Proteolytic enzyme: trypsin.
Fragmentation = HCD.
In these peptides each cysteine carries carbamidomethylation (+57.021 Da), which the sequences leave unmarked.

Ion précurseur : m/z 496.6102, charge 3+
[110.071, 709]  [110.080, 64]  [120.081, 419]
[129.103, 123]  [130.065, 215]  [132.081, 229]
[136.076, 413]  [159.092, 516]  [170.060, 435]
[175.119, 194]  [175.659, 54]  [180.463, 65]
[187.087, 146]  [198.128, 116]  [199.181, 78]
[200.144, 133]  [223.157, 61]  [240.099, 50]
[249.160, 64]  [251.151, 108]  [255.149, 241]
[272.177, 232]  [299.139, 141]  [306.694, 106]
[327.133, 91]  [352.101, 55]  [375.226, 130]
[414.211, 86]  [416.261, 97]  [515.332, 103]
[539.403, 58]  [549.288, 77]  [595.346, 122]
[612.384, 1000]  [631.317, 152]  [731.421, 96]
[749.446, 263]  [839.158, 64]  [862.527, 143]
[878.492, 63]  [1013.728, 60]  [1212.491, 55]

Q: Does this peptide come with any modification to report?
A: No, there is none to report.

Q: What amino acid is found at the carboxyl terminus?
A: R, arginine.

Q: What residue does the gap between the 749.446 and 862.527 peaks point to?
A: With a residue mass of 113.084, leucine or isoleucine (L/I) matches the gap of 113.081.

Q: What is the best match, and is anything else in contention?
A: WLYYLHPVLQR
Chance of being right: 0.99

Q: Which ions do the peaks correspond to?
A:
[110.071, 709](H immonium)  [110.080, 64](?)  [120.081, 419](?)
[129.103, 123](?)  [130.065, 215](?)  [132.081, 229](?)
[136.076, 413](Y immonium)  [159.092, 516](W immonium)  [170.060, 435](?)
[175.119, 194](y1+)  [175.659, 54](?)  [180.463, 65](?)
[187.087, 146](?)  [198.128, 116](?)  [199.181, 78](?)
[200.144, 133](?)  [223.157, 61](int LH-CO)  [240.099, 50](?)
[249.160, 64](?)  [251.151, 108](int LH)  [255.149, 241](?)
[272.177, 232](a2+)  [299.139, 141](int YY-CO)  [306.694, 106](y5++)
[327.133, 91](int YY)  [352.101, 55](?)  [375.226, 130](y6++)
[414.211, 86](?)  [416.261, 97](y3+)  [515.332, 103](y4+)
[539.403, 58](?)  [549.288, 77](?)  [595.346, 122](?)
[612.384, 1000](y5+)  [631.317, 152](?)  [731.421, 96](?)
[749.446, 263](y6+)  [839.158, 64](?)  [862.527, 143](y7+)
[878.492, 63](?)  [1013.728, 60](?)  [1212.491, 55](?)